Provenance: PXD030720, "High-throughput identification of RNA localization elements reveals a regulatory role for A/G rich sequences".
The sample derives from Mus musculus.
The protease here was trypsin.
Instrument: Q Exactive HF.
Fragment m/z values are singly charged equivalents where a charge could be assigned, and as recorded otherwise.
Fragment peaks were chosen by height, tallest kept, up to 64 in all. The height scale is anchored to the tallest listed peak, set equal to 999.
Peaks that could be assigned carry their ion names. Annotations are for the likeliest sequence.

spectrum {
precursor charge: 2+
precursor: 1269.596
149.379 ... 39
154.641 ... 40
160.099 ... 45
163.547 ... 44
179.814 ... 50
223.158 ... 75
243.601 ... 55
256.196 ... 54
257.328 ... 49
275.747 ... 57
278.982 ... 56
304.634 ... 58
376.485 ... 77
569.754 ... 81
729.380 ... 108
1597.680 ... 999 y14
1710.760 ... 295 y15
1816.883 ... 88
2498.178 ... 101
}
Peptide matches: {"VVEGMQLALPEESSSSDSMWLSR": 0.60}